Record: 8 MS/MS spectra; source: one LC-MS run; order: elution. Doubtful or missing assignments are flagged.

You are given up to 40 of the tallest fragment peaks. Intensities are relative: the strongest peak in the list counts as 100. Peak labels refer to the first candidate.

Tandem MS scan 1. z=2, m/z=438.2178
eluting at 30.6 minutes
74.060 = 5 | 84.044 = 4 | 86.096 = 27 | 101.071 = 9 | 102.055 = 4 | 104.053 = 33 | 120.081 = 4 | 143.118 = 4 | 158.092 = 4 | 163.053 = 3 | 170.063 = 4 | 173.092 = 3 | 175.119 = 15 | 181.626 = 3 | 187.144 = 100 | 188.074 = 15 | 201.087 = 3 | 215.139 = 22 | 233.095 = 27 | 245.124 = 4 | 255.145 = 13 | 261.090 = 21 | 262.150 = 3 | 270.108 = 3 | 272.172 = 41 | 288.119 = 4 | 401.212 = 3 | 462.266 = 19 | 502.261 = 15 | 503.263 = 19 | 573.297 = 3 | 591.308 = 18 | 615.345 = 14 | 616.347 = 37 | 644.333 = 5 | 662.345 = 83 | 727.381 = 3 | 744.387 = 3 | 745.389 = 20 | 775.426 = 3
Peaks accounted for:
175.12: y1 +R
272.17: y2 +P
615.35: y5 +TEI
744.39: y6 +E
261.09: b2 +ME
158.09: y1-NH3
255.15: y2-NH3
233.10: a2
74.06: imm. T
84.04: imm. E-H2O
86.10: imm. L/I
102.06: imm. E
104.05: imm. M
ID: METEIPR
P(correct): 0.55
Probable second peptide in the scan: TLAESLSR, 2+, precursor 438.74. Ions: b2 215.14, y2 262.15, y4 462.27, y5 591.31, y6 662.35, y7 775.43

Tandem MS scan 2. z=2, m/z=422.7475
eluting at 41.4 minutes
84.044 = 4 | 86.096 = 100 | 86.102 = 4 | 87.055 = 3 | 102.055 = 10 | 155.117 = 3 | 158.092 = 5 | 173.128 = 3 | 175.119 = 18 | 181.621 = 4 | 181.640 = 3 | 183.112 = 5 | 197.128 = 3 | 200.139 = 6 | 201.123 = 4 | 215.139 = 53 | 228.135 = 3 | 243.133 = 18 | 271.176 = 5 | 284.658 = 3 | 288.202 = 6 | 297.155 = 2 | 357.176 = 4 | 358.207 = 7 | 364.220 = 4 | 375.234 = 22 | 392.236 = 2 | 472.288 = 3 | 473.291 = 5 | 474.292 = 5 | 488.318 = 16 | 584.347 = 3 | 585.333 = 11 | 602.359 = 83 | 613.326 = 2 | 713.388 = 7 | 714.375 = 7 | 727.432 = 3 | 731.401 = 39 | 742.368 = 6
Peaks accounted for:
175.12: y1 +R
288.20: y2 +L
375.23: y3 +S
488.32: y4 +L
602.36: y5 +N
731.40: y6 +E
243.13: b2 +LE
357.18: b3 +N
158.09: y1-NH3
271.18: y2-NH3
358.21: y3-NH3
584.35: y5-H2O
585.33: y5-NH3
713.39: y6-H2O
714.38: y6-NH3
215.14: a2
173.13: int(LS-CO)
183.11: int(LS-H2O)
200.14: int(NL-CO)
201.12: int(LS)
228.14: int(NL)
84.04: imm. E-H2O
86.10: imm. L/I
87.06: imm. N
102.06: imm. E
ID: LENLSLR
P(correct): 0.95
Chemical formula: C36H65N11O12

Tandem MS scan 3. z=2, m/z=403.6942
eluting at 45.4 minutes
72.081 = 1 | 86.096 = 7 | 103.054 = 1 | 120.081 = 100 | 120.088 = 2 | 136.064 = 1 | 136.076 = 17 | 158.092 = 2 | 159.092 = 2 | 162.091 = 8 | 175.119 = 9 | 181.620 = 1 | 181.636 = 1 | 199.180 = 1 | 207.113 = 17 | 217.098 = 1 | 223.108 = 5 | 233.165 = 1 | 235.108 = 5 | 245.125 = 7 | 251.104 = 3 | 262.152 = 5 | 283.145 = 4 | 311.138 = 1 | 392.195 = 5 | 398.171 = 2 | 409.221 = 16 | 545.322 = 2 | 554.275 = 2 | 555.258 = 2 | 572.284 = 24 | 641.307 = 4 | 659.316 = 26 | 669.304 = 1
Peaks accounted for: -
ID: no reliable match

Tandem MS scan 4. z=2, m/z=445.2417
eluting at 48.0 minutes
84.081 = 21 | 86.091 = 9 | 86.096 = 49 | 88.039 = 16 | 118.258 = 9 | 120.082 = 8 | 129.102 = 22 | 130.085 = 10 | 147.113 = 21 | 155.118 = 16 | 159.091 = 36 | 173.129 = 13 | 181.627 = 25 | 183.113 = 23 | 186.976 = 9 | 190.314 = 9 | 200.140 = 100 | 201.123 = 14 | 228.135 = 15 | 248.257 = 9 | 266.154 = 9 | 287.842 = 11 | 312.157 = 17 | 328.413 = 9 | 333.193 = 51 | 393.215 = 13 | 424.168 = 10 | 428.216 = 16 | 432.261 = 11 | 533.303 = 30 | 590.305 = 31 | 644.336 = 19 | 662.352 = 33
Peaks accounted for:
147.11: y1 +K
333.19: y2 +W
432.26: y3 +V
662.35: y5 +ET
228.14: b2 +NI
129.10: y1-H2O
130.09: y1-NH3
644.34: y5-H2O
200.14: a2
173.13: int(TV-CO)
183.11: int(TV-H2O)
201.12: int(TV)
84.08: imm. K-NH3
86.10: imm. L/I
159.09: imm. W
ID: NIETVWK
P(correct): 0.85
Chemical formula: C41H64N10O12

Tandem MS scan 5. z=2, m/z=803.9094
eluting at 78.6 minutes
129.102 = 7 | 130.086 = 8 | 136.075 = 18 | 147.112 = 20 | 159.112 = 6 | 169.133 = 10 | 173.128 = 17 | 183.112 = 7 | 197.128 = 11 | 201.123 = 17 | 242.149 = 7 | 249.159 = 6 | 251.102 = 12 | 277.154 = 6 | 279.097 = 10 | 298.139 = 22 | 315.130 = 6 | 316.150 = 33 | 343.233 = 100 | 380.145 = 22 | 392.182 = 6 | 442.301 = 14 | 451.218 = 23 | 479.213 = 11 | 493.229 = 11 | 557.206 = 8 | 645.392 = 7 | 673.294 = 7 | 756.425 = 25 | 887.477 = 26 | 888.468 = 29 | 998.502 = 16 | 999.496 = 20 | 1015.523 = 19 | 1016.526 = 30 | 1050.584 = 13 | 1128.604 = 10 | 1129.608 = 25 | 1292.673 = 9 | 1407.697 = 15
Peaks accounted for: -
ID: not identified

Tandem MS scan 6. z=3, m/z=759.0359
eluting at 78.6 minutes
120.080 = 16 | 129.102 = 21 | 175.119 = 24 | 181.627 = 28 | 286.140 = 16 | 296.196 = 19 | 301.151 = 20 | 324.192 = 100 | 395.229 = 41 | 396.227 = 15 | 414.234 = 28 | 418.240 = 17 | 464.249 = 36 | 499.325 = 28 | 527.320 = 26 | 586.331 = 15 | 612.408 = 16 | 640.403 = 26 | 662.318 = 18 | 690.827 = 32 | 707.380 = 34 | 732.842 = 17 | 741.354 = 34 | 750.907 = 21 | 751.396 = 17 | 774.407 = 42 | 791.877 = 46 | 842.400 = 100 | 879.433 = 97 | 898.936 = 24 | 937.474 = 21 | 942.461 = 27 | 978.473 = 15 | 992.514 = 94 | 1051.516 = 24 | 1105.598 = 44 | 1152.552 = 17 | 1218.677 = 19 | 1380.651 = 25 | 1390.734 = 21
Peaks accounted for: -
ID: unassigned
Several fragments fit a peptide of similar m/z: KGDLLLGDVAFQSR, 2+, precursor 759.92. Ions: y1 175.12, b3 301.15, b4 414.23, b5 527.32, b6 640.40, y6 707.38, y8 879.43, y9 992.51, y10 1105.60, y11 1218.68, y13 1390.73

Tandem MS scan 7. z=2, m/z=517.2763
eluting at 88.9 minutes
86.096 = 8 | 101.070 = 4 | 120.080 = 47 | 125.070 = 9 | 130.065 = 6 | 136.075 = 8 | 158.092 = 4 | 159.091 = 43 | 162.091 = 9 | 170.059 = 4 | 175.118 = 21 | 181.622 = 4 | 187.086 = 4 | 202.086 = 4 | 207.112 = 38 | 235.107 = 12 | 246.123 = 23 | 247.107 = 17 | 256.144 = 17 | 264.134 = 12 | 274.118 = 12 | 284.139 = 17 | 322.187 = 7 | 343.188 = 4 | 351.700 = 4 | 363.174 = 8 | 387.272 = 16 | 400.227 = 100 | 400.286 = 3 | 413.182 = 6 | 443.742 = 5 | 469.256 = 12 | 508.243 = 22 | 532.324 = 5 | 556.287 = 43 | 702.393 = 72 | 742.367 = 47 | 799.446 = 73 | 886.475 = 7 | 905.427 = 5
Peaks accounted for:
175.12: y1 +R
387.27: y3 +IV
702.39: y5 +WE
351.70: y5(2+)
799.45: y6 +P
400.23: y6(2+)
886.48: y7 +S
443.74: y7(2+)
235.11: b2 +FS
158.09: y1-NH3
343.19: y5-NH3(2+)
207.11: a2
256.14: int(PW-CO)
284.14: int(PW)
413.18: int(PWE)
86.10: imm. L/I
120.08: imm. F
159.09: imm. W
ID: FSPWEIVR
P(correct): 0.80
Probable second peptide in the scan: QYWSFFR, 2+, precursor 517.25. Ions: y2 322.19, y3 469.26, y4 556.29, y5 742.37, y6 905.43

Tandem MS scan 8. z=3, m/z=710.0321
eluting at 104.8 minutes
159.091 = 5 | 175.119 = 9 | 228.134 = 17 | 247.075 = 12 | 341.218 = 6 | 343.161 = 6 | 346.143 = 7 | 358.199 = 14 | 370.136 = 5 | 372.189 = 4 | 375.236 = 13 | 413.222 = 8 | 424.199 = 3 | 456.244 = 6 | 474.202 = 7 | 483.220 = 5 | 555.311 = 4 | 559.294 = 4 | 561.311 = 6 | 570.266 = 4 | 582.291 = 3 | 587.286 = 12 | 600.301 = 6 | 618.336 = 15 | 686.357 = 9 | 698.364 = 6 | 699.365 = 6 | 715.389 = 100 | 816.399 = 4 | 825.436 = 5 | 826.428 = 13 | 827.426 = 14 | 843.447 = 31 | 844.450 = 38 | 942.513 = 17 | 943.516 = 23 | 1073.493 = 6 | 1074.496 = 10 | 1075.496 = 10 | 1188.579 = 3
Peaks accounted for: -
ID: no confident match

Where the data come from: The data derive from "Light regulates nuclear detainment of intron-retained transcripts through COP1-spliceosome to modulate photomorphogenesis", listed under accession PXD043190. Sample origin: Arabidopsis thaliana. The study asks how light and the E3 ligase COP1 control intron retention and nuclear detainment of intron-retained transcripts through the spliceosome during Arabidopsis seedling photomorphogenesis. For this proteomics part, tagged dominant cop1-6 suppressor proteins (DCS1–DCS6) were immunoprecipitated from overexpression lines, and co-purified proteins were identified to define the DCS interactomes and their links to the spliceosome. The sample: genotype: DCS3 overexpression (HA tag); treatment: immunoprecipitation bait DCS3 (HA tag). The proteins were cleaved with trypsin. Instrument: Orbitrap Fusion (fragmentation by HCD).